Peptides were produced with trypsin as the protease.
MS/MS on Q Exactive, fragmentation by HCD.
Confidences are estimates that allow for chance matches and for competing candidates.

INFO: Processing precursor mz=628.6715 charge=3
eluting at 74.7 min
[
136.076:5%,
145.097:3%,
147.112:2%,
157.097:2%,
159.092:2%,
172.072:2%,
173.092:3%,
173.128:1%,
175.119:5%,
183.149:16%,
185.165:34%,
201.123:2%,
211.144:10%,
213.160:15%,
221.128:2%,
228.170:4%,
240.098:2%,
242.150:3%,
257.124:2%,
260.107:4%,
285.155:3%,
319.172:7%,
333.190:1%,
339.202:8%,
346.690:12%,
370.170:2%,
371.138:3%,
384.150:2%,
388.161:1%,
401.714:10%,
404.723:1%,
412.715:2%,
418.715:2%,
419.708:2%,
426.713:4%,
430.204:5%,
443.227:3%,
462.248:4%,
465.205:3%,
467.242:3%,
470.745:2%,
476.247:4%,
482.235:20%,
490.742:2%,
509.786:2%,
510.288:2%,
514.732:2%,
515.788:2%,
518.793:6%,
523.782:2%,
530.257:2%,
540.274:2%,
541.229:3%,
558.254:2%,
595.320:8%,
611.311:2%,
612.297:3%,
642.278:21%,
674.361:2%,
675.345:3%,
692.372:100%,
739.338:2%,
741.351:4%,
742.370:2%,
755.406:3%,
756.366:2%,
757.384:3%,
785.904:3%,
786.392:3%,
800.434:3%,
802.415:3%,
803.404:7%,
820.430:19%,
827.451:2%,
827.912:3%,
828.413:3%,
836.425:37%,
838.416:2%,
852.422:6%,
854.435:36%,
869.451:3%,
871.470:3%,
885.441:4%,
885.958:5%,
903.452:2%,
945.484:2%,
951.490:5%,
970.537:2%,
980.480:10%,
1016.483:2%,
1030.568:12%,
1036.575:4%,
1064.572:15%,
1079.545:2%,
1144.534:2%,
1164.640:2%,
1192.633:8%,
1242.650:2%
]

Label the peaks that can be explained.
y6 at 692.372; y15++ at 836.425; b8 at 854.435; a2 at 185.165; y4 at 482.235; y7 at 820.430; internal PL-CO at 183.149; b10 at 1064.572; b2 at 213.160; y9 at 1030.568; y6++ at 346.690; internal PL at 211.144; y7-H2O++ at 401.714; b11 at 1192.633; internal PLQ at 339.202; y5 at 595.320; y3 at 319.172; y7-NH3 at 803.404; imm(Y) at 136.076; y16++ at 885.958; y1 at 175.119; internal TGRD at 430.204; b9 at 951.490; b9++ at 476.247; a10 at 1036.575; y7-H2O at 802.415; y6-NH3 at 675.345; y4-NH3 at 465.205; y15-NH3++ 13C at 828.413; internal LQ at 242.150; y13++ at 757.384; b9-H2O++ at 467.242; y15-NH3++ at 827.912; y14++ at 785.904; internal VT at 201.123; b8-H2O++ at 418.715; y9++ at 515.788; y6-H2O at 674.361; a11 at 1164.640; b10-H2O++ at 523.782; y11 at 1242.650; internal VT-CO at 173.128

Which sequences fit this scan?
IVTGRDPDPLQPIYGSR
Probability: 99%